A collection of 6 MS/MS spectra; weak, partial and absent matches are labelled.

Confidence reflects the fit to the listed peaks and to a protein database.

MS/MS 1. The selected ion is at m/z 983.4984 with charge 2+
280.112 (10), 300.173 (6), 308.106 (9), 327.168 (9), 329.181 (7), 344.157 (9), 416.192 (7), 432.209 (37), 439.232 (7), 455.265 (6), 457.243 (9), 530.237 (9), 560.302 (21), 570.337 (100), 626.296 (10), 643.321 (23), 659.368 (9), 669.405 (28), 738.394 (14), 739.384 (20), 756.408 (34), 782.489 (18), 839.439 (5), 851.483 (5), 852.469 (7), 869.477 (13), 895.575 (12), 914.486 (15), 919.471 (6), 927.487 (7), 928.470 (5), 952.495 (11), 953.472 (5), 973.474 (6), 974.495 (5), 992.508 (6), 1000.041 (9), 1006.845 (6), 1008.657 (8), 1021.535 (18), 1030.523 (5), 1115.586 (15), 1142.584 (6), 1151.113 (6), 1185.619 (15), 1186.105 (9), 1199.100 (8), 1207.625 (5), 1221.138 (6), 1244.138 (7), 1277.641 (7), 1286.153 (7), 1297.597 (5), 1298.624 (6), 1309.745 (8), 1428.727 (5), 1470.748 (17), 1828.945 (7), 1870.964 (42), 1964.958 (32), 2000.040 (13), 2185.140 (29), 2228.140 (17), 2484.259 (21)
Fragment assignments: 280.112 -> a(2); 308.106 -> b(2); 570.337 -> y(5); 669.405 -> y(6); 782.489 -> y(7); 895.575 -> y(8); 974.495 -> prec-18^2; 1008.657 -> y(9); 1309.745 -> y(12)
Proposed peptides:
- C[Carbamidomethyl]FYDADGELLLVPQLGR, probability 90%

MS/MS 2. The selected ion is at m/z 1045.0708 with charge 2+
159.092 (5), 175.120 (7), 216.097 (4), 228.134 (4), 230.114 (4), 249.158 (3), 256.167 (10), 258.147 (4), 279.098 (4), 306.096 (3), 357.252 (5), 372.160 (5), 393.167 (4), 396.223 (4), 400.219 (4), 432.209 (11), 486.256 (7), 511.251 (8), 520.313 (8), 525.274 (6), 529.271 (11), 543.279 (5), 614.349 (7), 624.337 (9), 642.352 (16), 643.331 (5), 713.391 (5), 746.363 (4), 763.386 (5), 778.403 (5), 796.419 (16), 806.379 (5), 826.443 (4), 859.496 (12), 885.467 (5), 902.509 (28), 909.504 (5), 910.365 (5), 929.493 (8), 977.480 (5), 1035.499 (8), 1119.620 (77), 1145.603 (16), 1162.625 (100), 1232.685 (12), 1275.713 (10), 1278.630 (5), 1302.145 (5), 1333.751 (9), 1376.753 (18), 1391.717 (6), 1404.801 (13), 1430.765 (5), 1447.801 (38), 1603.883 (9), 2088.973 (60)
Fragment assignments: 228.134 -> int(GVA); 256.167 -> b(3); 258.147 -> int(TGV); 357.252 -> y(3); 486.256 -> b(5); 520.313 -> y(4); 525.274 -> b(6)-18; 543.279 -> b(6); 614.349 -> a(7); 624.337 -> b(7)-18; 642.352 -> b(7); 713.391 -> b(8); 796.419 -> b(9)-18; 885.467 -> y(7)-17; 902.509 -> y(7); 909.504 -> b(10)-18; 1145.603 -> y(9)-17; 1162.625 -> y(9); 1275.713 -> y(10); 1376.753 -> y(11); 1430.765 -> y(12)-17; 1447.801 -> y(12); 1603.883 -> y(14)
Proposed peptides:
- AAIETGVATLPYPK[Carbamyl]NYPLK, probability 90%

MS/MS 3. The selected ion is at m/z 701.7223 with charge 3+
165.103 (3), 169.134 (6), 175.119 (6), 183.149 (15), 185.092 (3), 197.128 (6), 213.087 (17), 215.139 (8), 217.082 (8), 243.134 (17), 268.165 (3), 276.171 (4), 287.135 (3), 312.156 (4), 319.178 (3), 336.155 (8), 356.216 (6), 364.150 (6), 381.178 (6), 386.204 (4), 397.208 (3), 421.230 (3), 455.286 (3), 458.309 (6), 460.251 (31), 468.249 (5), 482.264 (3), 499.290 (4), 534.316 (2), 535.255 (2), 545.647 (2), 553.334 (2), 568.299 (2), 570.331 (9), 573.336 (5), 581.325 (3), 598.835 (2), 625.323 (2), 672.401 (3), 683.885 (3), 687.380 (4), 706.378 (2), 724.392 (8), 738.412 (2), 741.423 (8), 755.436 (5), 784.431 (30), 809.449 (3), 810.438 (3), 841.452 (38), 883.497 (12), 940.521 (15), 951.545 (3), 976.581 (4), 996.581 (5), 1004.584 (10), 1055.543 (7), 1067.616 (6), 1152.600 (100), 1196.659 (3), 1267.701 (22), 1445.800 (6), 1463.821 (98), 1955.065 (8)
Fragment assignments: 175.119 -> y(1); 185.092 -> int(PD-28); 213.087 -> int(PD); 215.139 -> a(2); 243.134 -> b(2); 287.135 -> int(DK[Carbamyl]); 312.156 -> int(PDV); 356.216 -> b(3); 386.204 -> int(VDK[Carbamyl]); 421.230 -> y(8)^2; 455.286 -> b(4); 458.309 -> y(4); 499.290 -> int(LVDK[Carbamyl]); 573.336 -> y(5); 687.380 -> y(6); 724.392 -> b(6)-17; 784.431 -> y(7); 841.452 -> y(8); 940.521 -> y(9); 951.545 -> b(8); 1055.543 -> y(10); 1152.600 -> y(11)
Proposed peptides:
- IELVDK[Carbamyl]PIPDVGPNDALVR, probability 90%

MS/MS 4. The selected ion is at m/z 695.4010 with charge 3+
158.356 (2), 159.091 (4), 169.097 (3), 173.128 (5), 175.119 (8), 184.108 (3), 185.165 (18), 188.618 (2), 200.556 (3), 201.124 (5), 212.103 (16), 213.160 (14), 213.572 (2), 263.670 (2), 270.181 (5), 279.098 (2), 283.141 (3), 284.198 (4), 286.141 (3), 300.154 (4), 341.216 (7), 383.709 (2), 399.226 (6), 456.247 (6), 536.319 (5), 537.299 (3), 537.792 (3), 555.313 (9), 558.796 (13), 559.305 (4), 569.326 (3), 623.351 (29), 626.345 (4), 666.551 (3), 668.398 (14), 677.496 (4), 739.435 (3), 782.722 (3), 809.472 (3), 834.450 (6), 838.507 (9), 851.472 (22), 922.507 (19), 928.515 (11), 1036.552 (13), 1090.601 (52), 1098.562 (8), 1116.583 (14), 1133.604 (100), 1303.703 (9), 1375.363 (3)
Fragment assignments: 175.119 -> y(1); 184.108 -> int(PN-28); 185.165 -> a(2); 212.103 -> int(PN); 213.160 -> b(2); 270.181 -> int(VGL); 283.141 -> int(PNA); 284.198 -> b(3); 286.141 -> int(ADV); 300.154 -> int(LAD); 341.216 -> int(GLLG); 399.226 -> b(4); 536.319 -> y(4); 537.299 -> b(6)-18; 555.313 -> b(6); 558.796 -> y(10)-17^2; 623.351 -> y(5); 668.398 -> b(7); 834.450 -> y(7)-17; 838.507 -> b(9); 851.472 -> y(7); 922.507 -> y(8); 1036.552 -> y(9); 1116.583 -> y(10)-17; 1133.604 -> y(10); 1303.703 -> y(12)
Proposed peptides:
- VLADVGLLGLPNAGK[Carbamyl]STFIR, probability 90%

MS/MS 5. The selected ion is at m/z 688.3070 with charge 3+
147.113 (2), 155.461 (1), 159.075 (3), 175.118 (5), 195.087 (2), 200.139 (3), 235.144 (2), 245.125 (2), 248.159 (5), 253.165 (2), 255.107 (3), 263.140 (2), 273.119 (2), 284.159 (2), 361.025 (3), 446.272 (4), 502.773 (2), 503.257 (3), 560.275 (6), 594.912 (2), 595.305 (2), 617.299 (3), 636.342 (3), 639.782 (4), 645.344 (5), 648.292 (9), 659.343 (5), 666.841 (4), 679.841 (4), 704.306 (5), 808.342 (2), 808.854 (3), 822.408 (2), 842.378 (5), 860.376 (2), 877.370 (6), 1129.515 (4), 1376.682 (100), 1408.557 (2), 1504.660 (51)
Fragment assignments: 159.075 -> b(2); 175.118 -> y(1); 245.125 -> y(2)-17; 255.107 -> b(4)-18; 273.119 -> b(4); 639.782 -> y(11)^2; 648.292 -> y(6); 704.306 -> y(12)^2; 808.342 -> y(14)-17^2; 842.378 -> y(7); 860.376 -> y(15)^2; 1504.660 -> y(13)
Proposed peptides:
- ASGGASQPEFTSTH[Carbamidomethyl]PSDSSR, probability 40%

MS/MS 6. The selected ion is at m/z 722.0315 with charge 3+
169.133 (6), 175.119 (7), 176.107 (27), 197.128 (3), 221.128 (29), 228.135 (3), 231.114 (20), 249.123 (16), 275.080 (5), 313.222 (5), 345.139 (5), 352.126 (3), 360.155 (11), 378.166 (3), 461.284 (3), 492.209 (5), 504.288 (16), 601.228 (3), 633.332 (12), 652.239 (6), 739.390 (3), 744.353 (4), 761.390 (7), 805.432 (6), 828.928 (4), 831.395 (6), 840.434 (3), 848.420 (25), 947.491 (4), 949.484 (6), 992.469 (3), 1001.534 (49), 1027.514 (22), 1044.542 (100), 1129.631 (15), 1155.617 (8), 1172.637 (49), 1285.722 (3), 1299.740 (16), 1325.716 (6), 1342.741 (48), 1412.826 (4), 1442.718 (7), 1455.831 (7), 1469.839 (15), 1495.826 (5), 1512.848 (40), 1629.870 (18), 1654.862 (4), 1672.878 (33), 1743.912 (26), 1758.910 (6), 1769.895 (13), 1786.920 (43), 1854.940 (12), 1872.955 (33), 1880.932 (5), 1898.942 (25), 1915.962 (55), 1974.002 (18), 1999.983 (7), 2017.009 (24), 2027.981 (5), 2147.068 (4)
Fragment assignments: 169.133 -> int(PV-28); 175.119 -> y(1); 197.128 -> int(PV); 221.128 -> a(2); 228.135 -> int(GIG); 231.114 -> b(2)-18; 249.123 -> b(2); 275.080 -> int(NC[Carbamidomethyl]); 345.139 -> int(TEN); 360.155 -> b(3)-18; 378.166 -> b(3); 492.209 -> b(4); 504.288 -> y(4); 633.332 -> y(5); 652.239 -> b(5); 761.390 -> y(6); 831.395 -> y(7)-17; 848.420 -> y(7); 947.491 -> y(8); 949.484 -> y(17)-18^2; 1027.514 -> y(9)-17; 1044.542 -> y(9); 1155.617 -> y(10)-17; 1172.637 -> y(10); 1285.722 -> y(11); 1325.716 -> y(12)-17; 1342.741 -> y(12); 1455.831 -> y(13); 1495.826 -> y(14)-17; 1512.848 -> y(14); 1654.862 -> y(15)-18; 1672.878 -> y(15); 1769.895 -> y(16)-17; 1786.920 -> y(16); 1898.942 -> y(17)-17; 1915.962 -> y(17); 1999.983 -> y(18)-17; 2017.009 -> y(18)
Proposed peptides:
- FTENC[Carbamidomethyl]GIGIKPVSQEGTK[Carbamyl]R, probability 90%

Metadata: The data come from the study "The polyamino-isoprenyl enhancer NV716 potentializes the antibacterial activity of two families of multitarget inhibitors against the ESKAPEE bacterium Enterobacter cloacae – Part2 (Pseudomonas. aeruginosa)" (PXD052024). The sample comes from Pseudomonas aeruginosa BWHPSA046. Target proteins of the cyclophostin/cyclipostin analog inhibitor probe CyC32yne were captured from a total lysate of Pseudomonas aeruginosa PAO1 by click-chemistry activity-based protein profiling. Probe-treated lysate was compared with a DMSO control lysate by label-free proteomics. The protease here was trypsin. Mass spectrometer: Q Exactive Plus. The peak lists were processed by MaxQuant, which moves fragments of known charge to their 1+ m/z.